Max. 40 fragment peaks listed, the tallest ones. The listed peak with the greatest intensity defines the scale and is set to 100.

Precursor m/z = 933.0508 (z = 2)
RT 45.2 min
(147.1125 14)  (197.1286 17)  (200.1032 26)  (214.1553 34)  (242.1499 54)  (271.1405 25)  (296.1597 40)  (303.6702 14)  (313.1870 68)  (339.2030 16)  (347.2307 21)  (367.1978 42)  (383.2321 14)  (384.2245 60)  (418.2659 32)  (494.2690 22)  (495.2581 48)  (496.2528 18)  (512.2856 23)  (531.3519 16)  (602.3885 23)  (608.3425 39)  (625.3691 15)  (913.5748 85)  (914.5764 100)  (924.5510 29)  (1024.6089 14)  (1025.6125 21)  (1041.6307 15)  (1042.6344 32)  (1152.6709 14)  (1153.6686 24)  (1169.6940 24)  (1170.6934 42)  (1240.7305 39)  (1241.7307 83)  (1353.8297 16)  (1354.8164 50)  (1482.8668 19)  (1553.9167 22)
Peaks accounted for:
147.1125 y1 +K
347.2307 y3 +SI
418.2659 y4 +A
531.3519 y5 +I
602.3885 y6 +A
913.5748 y9 +PTL
1041.6307 y10 +Q
1169.6940 y11 +Q
1240.7305 y12 +A
1353.8297 y13 +L
242.1499 b2 +QL
313.1870 b3 +A
384.2245 b4 +A
512.2856 b5 +Q
625.3691 b6 +L
1024.6089 y10-NH3
1152.6709 y11-NH3
296.1597 b3-NH3
367.1978 b4-NH3
494.2690 b5-H2O
495.2581 b5-NH3
608.3425 b6-NH3
214.1553 a2
200.1032 internal-AQ
271.1405 internal-AAQ
383.2321 internal-PTLA
Best candidate: QLAAQLAQQPTLAIASIK
Match confidence: very strong
Mods: none; Precursor mass error: +4.7 ppm; Bonds covered: 13 of 17; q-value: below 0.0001; From protein: Phenylacetate degradation putative enoyl-CoA hydratase PaaB (paaB, A0AA88Z8B6); Neutral mass: 1864.087 Da

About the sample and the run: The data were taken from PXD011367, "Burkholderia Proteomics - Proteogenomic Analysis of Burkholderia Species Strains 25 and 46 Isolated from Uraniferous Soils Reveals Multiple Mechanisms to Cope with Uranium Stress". Sample organism: Burkholderia sp. H5.7(2011). Experimental condition: strain: SRS-46; genome: SAMN08567954; material: cells; treatment: untreated (no uranium); dose: 0 µM uranium; time: 1 day; medium: 4 M medium with 0.04% yeast extract. Cleavage enzyme: trypsin. Instrument for these spectra: Q Exactive.